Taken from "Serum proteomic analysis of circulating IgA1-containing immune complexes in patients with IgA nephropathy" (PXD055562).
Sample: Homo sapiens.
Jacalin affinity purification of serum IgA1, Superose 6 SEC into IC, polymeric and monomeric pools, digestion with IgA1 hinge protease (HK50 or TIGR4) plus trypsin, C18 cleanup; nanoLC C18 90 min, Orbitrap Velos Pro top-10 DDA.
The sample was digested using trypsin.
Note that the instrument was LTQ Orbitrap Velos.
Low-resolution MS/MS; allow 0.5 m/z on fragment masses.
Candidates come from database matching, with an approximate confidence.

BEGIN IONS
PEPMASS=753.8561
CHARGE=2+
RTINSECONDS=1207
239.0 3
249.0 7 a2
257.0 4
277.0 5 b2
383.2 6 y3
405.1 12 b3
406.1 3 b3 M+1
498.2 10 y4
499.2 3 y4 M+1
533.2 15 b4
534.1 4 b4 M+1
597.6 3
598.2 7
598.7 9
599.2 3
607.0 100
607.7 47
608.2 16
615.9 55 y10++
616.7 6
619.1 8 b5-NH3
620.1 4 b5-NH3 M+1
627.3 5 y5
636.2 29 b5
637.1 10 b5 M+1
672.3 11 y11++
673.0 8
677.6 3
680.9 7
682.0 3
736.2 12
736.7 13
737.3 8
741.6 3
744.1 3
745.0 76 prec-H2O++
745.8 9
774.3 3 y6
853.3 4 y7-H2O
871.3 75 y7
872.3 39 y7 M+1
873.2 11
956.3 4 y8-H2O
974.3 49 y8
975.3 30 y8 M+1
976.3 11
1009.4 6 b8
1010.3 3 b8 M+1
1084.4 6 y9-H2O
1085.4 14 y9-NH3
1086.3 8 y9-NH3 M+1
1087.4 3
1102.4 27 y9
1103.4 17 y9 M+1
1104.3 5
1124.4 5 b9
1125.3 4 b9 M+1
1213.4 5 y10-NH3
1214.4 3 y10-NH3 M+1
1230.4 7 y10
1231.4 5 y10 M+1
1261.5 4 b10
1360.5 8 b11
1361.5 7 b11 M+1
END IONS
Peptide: YLQQCPFEDHVK
Confidence: very high
Mods: none
Calculated monoisotopic mass: 1505.6973 Da
Backbone bonds with an ion: 11 of 11
Species: Homo sapiens
Neutral mass: 1505.698 Da
Specificity: one end was not made by the enzyme